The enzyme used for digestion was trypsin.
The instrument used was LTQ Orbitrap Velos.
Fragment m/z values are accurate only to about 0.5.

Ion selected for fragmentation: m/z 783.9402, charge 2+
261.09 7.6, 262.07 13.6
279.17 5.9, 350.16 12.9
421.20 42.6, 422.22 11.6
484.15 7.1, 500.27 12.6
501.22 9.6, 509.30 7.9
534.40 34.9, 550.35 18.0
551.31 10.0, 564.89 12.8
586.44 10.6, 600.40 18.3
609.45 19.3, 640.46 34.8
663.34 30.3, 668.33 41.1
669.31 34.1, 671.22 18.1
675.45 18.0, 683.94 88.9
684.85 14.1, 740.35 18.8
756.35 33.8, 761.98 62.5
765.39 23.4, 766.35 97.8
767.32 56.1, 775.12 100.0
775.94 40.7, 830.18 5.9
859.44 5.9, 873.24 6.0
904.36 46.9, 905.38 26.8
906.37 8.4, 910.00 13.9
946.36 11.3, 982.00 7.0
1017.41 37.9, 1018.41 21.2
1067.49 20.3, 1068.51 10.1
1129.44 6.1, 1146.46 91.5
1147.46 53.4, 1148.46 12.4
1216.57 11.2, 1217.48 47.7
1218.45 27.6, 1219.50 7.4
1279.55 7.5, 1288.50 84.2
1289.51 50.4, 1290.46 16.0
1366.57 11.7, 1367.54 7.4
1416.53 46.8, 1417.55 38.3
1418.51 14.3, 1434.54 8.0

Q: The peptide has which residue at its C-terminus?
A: Lysine (K)

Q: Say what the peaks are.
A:
y2: 279.17
y3: 350.16
y4: 421.20
y5: 550.35
y6: 663.34
y8: 905.38
y9: 1067.49
y9^2: 534.40
y11: 1279.55
y11^2: 640.46
y12: 1366.57
y12^2: 683.94
b8: 904.36
b9: 1017.41
b9^2: 509.30
b10: 1146.46
b11: 1217.48
b11^2: 609.45
b12: 1288.50
b13: 1416.53
y2-H2O: 261.09
y2-NH3: 262.07
b10-NH3: 1129.44
b5 or b9-H2O^2: 500.27
precursor-H2O^2: 775.12
y4 13C: 422.22
y8 13C: 906.37
b9 13C: 1018.41
y9 13C: 1068.51
b10 13C: 1147.46
b11 13C: 1218.45
b12 13C: 1289.51
y12 13C: 1367.54
b13 13C: 1417.55

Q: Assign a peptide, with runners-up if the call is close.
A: TVSPDR[Label:13C(6)]LELEAAQK[Label:2H(4)] 99%

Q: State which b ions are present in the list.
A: b8, b9, b10, b11, b12 and b13.

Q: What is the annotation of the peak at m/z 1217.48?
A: For m/z 1217.48, the assignment is b11: the first 11 residues (TVSPDRLELEA), charge 1+.